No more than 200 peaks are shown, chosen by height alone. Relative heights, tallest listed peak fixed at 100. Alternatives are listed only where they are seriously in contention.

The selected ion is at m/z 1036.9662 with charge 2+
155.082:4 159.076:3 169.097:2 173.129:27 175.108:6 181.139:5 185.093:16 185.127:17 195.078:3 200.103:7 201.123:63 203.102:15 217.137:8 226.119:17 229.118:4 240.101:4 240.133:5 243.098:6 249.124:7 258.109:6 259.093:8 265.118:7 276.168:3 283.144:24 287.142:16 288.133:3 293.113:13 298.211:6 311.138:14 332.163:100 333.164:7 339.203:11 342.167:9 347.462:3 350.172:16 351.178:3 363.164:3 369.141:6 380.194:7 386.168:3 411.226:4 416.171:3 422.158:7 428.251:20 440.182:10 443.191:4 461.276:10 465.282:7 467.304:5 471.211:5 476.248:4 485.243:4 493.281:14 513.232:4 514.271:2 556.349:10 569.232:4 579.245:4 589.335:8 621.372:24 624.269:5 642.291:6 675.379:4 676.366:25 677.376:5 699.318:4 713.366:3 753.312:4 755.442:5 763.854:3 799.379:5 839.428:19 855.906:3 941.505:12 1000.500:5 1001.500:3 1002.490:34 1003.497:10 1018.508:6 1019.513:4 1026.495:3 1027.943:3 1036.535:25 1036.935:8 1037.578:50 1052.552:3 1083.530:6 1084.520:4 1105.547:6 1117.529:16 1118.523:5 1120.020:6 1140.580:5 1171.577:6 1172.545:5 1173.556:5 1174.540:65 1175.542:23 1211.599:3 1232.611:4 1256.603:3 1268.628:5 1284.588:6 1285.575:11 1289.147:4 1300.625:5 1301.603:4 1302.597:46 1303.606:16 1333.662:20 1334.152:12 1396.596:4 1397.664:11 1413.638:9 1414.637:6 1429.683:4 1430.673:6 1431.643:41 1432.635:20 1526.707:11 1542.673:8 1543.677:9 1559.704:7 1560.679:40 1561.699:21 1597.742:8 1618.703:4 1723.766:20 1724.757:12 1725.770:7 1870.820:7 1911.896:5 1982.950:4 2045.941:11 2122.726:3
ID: TTFYEEQGDYYSQYIR(+10.01)
Match confidence: 0.99
Modified residues: a heavy SILAC label on R16 | Chemical formula: C88[13C]6H127N17[15N]4O32 | Calculated mass: 2071.9039 Da | Precursor mass error: +6.7 ppm | Explained intensity: 53% | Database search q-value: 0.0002 | From protein: Ras GTPase-activating-like protein IQGAP3 (IQGAP3, Q86VI3) | Position in protein: 1498-1513 | Organism: Homo sapiens | Neutral mass: 2071.918 Da
Fragment matches: a2 175.108 | b2-H2O 185.093 | y1 185.127 | b2 203.102 | int TF 249.124 | int EQ 258.109 | int EE 259.093 | int YE-CO 265.118 | int FY-CO 283.144 | int YE 293.113 | y2 298.211 | int FY 311.138 | b3-H2O 332.163 | b3-H2O M+1 333.164 | b3 350.172 | b3 M+1 351.178 | int YEE 422.158 | int FYE 440.182 | y3 461.276 | a4 485.243 | b4 513.232 | y4 589.335 | b5-H2O 624.269 | y5 676.366 | y5 M+1 677.376 | b6-H2O 753.312 | y6 839.428 | y7 1002.490 | y7 M+1 1003.497 | parent-H2O++ 1027.943 | y8 1117.529 | y8 M+1 1118.523 | y9 1174.540 | y9 M+1 1175.542 | y10-H2O 1284.588 | y10-NH3 1285.575 | y10 1302.597 | y10 M+1 1303.606 | y11-H2O 1413.638 | y11-H2O M+1 1414.637 | y11 1431.643 | y11 M+1 1432.635 | y12-H2O 1542.673 | y12-NH3 1543.677 | y12 1560.679 | y13 1723.766 | y13 M+1 1724.757 | y13 M+2 1725.770 | y14 1870.820

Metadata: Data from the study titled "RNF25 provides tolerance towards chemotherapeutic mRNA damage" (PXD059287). The origin of the sample is Homo sapiens. Conditions of this sample: strain: HAP1; material: cells; dose: 5 µM; time: 4 hours; extract: diGly (ubiquitin remnant) peptide enrichment. The digesting enzyme was trypsin. Fragment spectra were generated by HCD and measured on Q Exactive Plus.